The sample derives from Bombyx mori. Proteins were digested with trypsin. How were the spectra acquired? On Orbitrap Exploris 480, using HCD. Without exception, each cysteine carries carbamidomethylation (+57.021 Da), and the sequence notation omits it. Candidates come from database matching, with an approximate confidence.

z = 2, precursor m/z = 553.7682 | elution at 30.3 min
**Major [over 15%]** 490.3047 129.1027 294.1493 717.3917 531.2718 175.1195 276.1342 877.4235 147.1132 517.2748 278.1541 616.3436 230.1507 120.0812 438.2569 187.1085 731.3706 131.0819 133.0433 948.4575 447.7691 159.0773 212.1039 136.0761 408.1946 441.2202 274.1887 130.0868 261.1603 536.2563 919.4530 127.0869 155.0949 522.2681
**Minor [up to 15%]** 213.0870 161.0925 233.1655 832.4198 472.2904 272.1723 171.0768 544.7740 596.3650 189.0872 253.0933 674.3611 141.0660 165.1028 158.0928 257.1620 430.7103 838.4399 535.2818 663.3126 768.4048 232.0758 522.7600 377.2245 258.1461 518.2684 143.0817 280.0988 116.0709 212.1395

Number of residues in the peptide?
Number of residues: 10.

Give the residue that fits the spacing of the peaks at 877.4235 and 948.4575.
The two peaks differ by 71.0340; this matches alanine (A), residue mass 71.0371.

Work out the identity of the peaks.
175.1195 [y1 +R] | 274.1887 [y2 +V] | 517.2748 [y4 +NE] | 616.3436 [y5 +V] | 717.3917 [y6 +T] | 877.4235 [y7 +C] | 948.4575 [y8 +A] | 159.0773 [b2 +AS] | 158.0928 [y1-NH3] | 257.1620 [y2-NH3] | 141.0660 [b2-H2O] | 212.1039 [b3-H2O] | 131.0819 [a2] | 133.0433 [imm C(cam)]

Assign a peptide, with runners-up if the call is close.
1. ASACTVNEVR (secure)

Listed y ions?
y1, y2, y4, y5, y6, y7 and y8.

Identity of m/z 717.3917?
m/z 717.3917 corresponds to y6, i.e. the last 6 residues (TVNEVR), charge 1+.

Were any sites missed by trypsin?
No missed cleavages.

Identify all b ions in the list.
b2.